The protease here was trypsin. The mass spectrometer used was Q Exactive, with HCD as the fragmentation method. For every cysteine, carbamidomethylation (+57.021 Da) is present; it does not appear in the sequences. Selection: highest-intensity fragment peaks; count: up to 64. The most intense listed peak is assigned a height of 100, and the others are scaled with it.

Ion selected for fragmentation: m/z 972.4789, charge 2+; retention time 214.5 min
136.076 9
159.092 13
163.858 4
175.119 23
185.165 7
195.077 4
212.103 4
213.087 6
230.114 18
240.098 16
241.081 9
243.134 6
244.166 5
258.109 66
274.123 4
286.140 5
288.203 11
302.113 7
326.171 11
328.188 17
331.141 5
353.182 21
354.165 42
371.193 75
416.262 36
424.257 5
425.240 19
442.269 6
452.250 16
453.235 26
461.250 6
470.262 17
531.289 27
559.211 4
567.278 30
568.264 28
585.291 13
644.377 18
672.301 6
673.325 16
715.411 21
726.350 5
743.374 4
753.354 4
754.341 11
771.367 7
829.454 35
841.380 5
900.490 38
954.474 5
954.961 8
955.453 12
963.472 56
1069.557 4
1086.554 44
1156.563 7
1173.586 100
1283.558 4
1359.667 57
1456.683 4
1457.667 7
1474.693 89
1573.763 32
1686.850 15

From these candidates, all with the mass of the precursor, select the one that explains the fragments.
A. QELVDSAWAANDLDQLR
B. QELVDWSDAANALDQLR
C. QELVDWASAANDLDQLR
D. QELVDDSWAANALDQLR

B, i.e. QELVDWSDAANALDQLR.

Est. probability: 0.99
Peak annotations: 159.092 immonium W, 175.119 y1, 230.114 a2, 240.098 b2-H2O, 241.081 b2-NH3, 243.134 int(EL), 258.109 b2, 288.203 y2, 302.113 int(DW), 328.188 int(LVD), 353.182 b3-H2O, 354.165 b3-NH3, 371.193 b3, 416.262 y3, 442.269 a4, 452.250 b4-H2O, 453.235 b4-NH3, 470.262 b4, 531.289 y4, 567.278 b5-H2O, 568.264 b5-NH3, 585.291 b5, 644.377 y5, 715.411 y6, 743.374 a6, 753.354 b6-H2O, 754.341 b6-NH3, 771.367 b6, 829.454 y7, 841.380 b7-NH3, 900.490 y8, 963.472 precursor-H2O²⁺, 1086.554 y10, 1156.563 y11-NH3, 1173.586 y11, 1283.558 b12-NH3, 1359.667 y12, 1456.683 y13-H2O, 1457.667 y13-NH3, 1474.693 y13, 1573.763 y14, 1686.850 y15